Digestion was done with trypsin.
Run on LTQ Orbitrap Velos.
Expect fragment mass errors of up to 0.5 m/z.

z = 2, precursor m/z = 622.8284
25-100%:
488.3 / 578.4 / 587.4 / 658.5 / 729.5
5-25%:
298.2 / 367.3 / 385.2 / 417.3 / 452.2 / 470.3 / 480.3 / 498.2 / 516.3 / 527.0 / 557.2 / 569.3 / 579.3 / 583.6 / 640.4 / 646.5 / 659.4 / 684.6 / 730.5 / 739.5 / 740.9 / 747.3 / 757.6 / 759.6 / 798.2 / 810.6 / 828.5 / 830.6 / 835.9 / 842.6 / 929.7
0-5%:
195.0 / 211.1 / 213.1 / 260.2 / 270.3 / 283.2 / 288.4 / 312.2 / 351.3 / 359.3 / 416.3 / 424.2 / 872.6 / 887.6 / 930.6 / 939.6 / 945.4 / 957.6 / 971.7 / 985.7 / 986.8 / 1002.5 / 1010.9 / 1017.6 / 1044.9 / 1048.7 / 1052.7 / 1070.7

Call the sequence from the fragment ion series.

A neutral mass of 1243.642 Da follows from the precursor at m/z 622.8284 with charge 2+.

The y series goes from the C-terminus, and its starting value is water plus a proton (19.018):
y? 417.3: +398.3 = an unread stretch
y? 488.3: +71.0 = A
y? 587.4: +99.1 = V
y? 658.5: +71.1 = A
y? 729.5: +71.0 = A
y? 842.6: +113.1 = L/I
y? 929.7: +87.1 = S
Intact peptide (MH+) less the final y ion: 314.9 = a gap that fits E + W (order open)

b series, reading in from the N-terminus, initial value a proton (1.007):
b? 516.3: +515.3 = an unread stretch
b? 757.6: +241.3 = a gap that fits K/Q + L/I (order open)
b? 828.5: +70.9 = A
b? 957.6: +129.1 = E
b? 1070.7: +113.1 = L/I
End of the b ladder to MH+ - H2O: 155.9 = R

From these steps alone: [314.9]SLAAVAELR. Any L could be I.

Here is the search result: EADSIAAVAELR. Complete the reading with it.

Gap 314.9 -> EAD (315.107)
Whole peptide: calculated 1243.641 Da, measured 1243.642.

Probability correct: 99%
Marked peaks:
417.3: y(3) +ELR
488.3: y(4) +A
587.4: y(5) +V
658.5: y(6) +A
729.5: y(7) +A
842.6: y(8) +I
929.7: y(9) +S
516.3: b(5)
757.6: b(8) +AAV
828.5: b(9) +A
957.6: b(10) +E
1070.7: b(11) +L
270.3: y(2)-H2O
470.3: y(4)-H2O
298.2: b(3)-H2O
385.2: b(4)-H2O
498.2: b(5)-H2O
569.3: b(6)-H2O
640.4: b(7)-H2O
739.5: b(8)-H2O
810.6: b(9)-H2O
939.6: b(10)-H2O
1052.7: b(11)-H2O
659.4: y(6) iso1
730.5: y(7) iso1
930.6: y(9) iso1